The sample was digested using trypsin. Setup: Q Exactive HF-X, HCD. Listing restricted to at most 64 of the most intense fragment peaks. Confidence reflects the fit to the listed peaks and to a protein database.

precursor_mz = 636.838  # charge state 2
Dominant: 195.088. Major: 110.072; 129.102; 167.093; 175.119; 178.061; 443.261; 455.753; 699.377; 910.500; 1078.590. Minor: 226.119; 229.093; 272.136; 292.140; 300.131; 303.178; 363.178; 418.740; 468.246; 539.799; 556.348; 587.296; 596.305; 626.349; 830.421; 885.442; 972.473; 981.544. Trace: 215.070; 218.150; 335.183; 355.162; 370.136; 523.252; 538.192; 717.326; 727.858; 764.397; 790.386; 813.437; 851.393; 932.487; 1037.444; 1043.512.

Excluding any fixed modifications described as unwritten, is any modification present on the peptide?
No, nothing to report.

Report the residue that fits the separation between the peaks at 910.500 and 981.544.
The separation is 71.044, consistent with alanine (A) at residue mass 71.037.

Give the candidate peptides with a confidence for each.
GHPAPQELPQAK (very strong)

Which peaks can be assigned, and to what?
- 195.088: b2+
- 1078.590: y10+
- 167.093: a2+
- 129.102: y1-H2O+
- 443.261: y4+
- 910.500: y8+
- 455.753: y8++
- 110.072: Imm-H
- 363.178: b4+
- 226.119: internal PQ
- 539.799: y10++
- 468.246: internal PQEL
- 292.140: b3+
- 830.421: b8+
- 981.544: y9+
- 556.348: y5+
- 218.150: y2+
- 523.252: internal PAPQE
- 355.162: internal PQE
- 335.183: a4+
- 717.326: b7+